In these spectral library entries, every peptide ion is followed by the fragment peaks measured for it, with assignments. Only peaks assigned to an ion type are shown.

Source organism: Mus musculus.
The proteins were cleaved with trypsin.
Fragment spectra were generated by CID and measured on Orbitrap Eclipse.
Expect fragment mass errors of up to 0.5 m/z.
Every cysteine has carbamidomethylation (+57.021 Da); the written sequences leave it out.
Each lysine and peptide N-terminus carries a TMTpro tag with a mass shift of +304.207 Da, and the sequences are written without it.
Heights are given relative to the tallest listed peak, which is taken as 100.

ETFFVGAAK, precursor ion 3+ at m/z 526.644
297.10 3 y3(2+)
375.33 8 y5(2+)
415.34 11 b4(2+)
451.34 70 y1
452.40 8 y1+i
455.81 4 b5-18(2+)
464.89 46 b5(2+)
493.42 100 b6(2+)
504.41 3 y2-18
522.33 14 y2
564.42 88 b8(2+)
650.40 18 y4
651.29 3 y4+i
682.33 6 b3
683.31 2 b3+i
829.40 21 b4
830.42 4 b4+i
928.51 8 b5
985.55 3 b6
ID confidence: very high

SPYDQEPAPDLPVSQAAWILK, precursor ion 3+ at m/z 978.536
451.38 48 y1
564.46 54 y2
565.30 5 y2+i
677.46 27 y3
863.60 34 y4
864.44 5 y4+i
871.61 32 y13(2+)
895.42 8 b5
934.54 11 y5
935.46 6 y5+i
955.55 35 y15(2+)
1000.43 31 b16(2+)
1011.25 5 y16-18(2+)
1024.47 49 b6
1025.41 7 b6+i
1036.19 61 b17(2+)
1093.48 6 a7
1129.21 81 b18(2+)
1185.64 100 b19(2+)
1192.57 44 b8
1233.59 9 b20-18(2+) or b20-17(2+)
1242.05 47 b20(2+)
1416.92 13 y10
1517.81 39 b11
1518.94 9 b11+i
1713.77 6 b13
ID confidence: very high